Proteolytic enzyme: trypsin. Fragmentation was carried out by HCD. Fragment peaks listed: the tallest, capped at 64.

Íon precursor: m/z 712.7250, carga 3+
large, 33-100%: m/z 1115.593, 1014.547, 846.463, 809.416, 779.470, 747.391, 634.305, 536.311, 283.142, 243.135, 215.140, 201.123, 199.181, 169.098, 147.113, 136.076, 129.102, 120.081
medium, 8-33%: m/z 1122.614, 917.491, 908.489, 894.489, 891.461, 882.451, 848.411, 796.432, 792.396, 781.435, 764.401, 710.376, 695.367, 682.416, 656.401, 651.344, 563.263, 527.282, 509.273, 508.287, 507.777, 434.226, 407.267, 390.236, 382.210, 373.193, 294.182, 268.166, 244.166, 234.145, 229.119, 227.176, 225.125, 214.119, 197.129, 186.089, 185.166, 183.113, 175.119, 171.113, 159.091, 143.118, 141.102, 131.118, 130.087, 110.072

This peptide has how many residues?
Residues: 21.

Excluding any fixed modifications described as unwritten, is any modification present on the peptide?
Nope.

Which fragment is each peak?
147.113 = y1, 234.145 = y2, 434.226 = y4, 563.263 = y5, 634.305 = y6, 747.391 = y7, 846.463 = y8, 917.491 = y9, 1014.547 = y10, 507.777 = y10++, 1115.593 = y11, 243.135 = b2, 527.282 = b5, 695.367 = b7, 809.416 = b8, 908.489 = b9, 1122.614 = b11, 129.102 = y1-H2O, 130.087 = y1-NH3, 796.432 = y16-H2O++, 225.125 = b2-H2O, 509.273 = b5-H2O, 792.396 = b8-NH3, 891.461 = b9-NH3, 215.140 = a2, 141.102 = AP-CO internal, 143.118 = AV-CO internal, 169.098 = AP internal, 171.113 = AV internal, 186.089 = NA internal, 214.119 = VN internal, 268.166 = PAV internal, 283.142 = NAP internal, 382.210 = VNAP internal

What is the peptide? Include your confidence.
ELVNAPANVLTPAVLAEEASK
Estimated confidence: near certain

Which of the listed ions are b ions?
b2, b5, b7, b8, b9 and b11.